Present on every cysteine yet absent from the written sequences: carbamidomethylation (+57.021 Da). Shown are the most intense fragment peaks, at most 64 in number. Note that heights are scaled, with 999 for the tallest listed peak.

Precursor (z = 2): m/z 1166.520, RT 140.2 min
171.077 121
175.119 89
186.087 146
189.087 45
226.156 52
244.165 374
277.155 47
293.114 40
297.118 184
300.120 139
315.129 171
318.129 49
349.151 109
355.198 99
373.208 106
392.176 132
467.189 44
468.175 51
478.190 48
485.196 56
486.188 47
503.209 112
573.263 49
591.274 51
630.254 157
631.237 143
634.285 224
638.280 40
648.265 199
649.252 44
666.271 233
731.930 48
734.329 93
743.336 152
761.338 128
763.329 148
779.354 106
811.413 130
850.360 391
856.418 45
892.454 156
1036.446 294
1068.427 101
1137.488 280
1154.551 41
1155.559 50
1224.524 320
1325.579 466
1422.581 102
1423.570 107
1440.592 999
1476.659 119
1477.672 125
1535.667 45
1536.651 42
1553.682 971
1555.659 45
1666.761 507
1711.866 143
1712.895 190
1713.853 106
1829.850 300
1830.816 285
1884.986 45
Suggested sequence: STEGQYLLDTSTWSECTEPK
Conf.: high
Explained intensity: 66%; Source protein: Transmembrane 4 L6 family member 1 (TM4SF1, P30408); Precursor neutral mass: 2331.025 Da; Order taken from the database: S1-T2, G4-Q5, D9-T10, C16-T17, P19-K20
Fragment annotation: 244.17 y2; 373.21 y3; 634.29 y5; 763.33 y6; 850.36 y7; 1036.45 y8; 1137.49 y9; 1224.52 y10; 1440.59 y12; 1553.68 y13; 1666.76 y14; 189.09 b2; 318.13 b3; 503.21 b5; 666.27 b6; 779.35 b7; 226.16 y2-H2O; 355.20 y3-H2O; 1422.58 y12-H2O; 1423.57 y12-NH3; 1535.67 y13-H2O; 1536.65 y13-NH3; 171.08 b2-H2O; 300.12 b3-H2O; 485.20 b5-H2O; 648.27 b6-H2O; 649.25 b6-NH3; 638.28 a6; 186.09 internal-GQ; 277.16 internal-YL; 297.12 internal-EGQ-H2O; 315.13 internal-EGQ; 349.15 internal-GQY; 478.19 internal-EGQY

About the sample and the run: Taxon: Homo sapiens. Sample details: strain: OVISE; material: cultured cells; genotype: ARID1A mutant with tet-inducible wild-type ARID1A; treatment: doxycycline (ARID1A induction); dose: 1 µg/ml; time: 96 h; medium: RPMI 1640 with 10% fetal calf serum. Fragmentation was carried out by HCD.